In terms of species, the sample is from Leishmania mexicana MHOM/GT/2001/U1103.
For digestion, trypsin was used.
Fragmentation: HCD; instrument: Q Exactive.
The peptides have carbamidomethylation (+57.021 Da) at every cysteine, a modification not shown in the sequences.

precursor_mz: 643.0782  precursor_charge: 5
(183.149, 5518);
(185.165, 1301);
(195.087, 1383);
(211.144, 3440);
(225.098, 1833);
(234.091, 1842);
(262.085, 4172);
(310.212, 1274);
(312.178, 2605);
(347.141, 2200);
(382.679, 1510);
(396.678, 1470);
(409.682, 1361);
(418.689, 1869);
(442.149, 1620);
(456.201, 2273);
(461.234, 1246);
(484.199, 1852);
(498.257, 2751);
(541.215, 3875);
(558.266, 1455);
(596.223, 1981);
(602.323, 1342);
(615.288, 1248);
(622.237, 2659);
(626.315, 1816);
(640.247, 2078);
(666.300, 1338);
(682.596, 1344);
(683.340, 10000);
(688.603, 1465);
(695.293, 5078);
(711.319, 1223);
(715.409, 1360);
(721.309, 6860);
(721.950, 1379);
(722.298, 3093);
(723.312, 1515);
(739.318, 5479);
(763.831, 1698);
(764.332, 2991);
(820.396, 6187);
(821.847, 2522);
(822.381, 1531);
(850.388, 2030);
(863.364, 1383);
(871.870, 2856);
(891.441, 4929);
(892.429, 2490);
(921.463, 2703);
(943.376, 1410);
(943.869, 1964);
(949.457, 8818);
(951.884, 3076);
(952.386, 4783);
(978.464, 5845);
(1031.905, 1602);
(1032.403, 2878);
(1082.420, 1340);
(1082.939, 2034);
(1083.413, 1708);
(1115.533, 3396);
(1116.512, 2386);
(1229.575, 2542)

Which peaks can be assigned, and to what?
{"683.34": "y5", "949.46": "b9", "721.31": "b7-H2O", "820.40": "y6", "978.46": "y8", "183.15": "internal PL-CO", "739.32": "b7", "891.44": "y7", "952.39": "y15²⁺ M+1", "262.09": "internal TC", "541.22": "b5", "211.14": "internal PL", "1115.53": "y9", "951.88": "y15²⁺", "764.33": "y12²⁺ M+1", "1032.40": "y16²⁺ M+1", "871.87": "y14²⁺", "498.26": "y3", "921.46": "a9", "312.18": "y2", "1229.58": "y10", "456.20": "a4", "347.14": "b3", "943.87": "y15-NH3²⁺ M+1", "418.69": "b8²⁺", "484.20": "b4", "234.09": "internal TC-CO", "225.10": "internal SH", "626.32": "y4", "763.83": "y12²⁺", "442.15": "internal CSHG", "1031.91": "y16²⁺", "558.27": "y9²⁺", "943.38": "y15-NH3²⁺", "195.09": "internal HG", "863.36": "y14-NH3²⁺", "721.95": "y17³⁺", "409.68": "b8-H2O²⁺", "1082.42": "y17²⁺", "310.21": "internal PLV", "615.29": "y10²⁺", "711.32": "a7"}

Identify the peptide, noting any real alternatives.
* VCSHGPTPLVTCCTDCHNHSAHGQWHR (very strong)

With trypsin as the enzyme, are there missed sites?
The peptide contains none.